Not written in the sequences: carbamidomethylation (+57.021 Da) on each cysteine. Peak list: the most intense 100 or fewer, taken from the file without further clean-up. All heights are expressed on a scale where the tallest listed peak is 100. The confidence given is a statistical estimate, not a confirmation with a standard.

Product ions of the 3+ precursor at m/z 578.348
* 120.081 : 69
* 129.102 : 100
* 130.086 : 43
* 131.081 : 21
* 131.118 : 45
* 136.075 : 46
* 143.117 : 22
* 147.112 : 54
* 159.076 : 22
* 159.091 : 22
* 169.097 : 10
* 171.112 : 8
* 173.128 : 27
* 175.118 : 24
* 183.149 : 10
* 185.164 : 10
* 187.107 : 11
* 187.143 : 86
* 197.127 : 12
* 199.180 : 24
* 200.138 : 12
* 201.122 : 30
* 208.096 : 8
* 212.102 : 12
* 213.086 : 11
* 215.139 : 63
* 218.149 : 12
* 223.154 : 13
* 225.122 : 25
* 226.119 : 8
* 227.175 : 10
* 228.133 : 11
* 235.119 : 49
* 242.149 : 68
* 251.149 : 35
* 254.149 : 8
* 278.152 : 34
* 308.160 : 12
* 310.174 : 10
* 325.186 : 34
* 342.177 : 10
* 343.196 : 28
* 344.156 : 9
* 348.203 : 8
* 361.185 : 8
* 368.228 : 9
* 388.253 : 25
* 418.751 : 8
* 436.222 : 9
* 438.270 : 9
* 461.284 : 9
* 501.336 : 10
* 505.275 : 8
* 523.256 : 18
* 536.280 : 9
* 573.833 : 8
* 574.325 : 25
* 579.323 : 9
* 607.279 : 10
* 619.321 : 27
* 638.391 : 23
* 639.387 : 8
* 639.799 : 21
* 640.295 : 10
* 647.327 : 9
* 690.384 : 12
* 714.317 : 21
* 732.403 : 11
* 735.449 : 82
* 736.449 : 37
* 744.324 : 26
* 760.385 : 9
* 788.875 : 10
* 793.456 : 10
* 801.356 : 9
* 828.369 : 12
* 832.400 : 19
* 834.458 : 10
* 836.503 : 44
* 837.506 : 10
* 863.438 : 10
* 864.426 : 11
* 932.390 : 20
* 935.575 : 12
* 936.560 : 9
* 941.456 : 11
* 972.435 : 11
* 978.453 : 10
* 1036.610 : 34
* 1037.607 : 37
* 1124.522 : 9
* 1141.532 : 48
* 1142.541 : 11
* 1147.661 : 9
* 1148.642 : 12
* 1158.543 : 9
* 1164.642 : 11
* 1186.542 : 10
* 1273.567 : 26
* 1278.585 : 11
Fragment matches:
129.102  y_1-18
130.086  y_1-17
147.112  y_1
225.122  b_2-17
242.149  b_2
325.186  b_3-18
343.196  b_3
348.203  internal PHI
368.228  y_6^2
388.253  y_3
418.751  y_7^2
438.270  b_4-18
461.284  internal PHII
501.336  y_4
573.833  y_10-18^2
574.325  y_10-17^2
638.391  y_5
735.449  y_6
736.449  y_6 M+1
836.503  y_7
837.506  y_7 M+1
1036.610  y_9
1037.607  y_9 M+1
Potential peptides:
* IQTLLQTVTPHIIQK - very strong
Modifications: none | Chemical formula: C79H137N21O22 | Calculated mass: 1732.0247 Da | Matched intensity: 35% | Source protein: DOCK9_10_11 (MEDL_69289, A0A8S3VSX7) | Protein's organism: Mytilus edulis | Neutral mass: 1732.022 Da | Order not shown by the fragments: I1-Q2, L4-Q6, T7-V8, I13-Q14

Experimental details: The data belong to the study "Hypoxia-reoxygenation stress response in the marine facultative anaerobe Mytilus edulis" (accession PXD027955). Sample species: Mytilus edulis. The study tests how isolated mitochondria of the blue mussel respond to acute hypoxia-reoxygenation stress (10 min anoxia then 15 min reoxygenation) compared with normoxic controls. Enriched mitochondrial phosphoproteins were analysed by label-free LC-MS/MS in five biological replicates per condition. The protease here was trypsin. MS instrument: Q Exactive.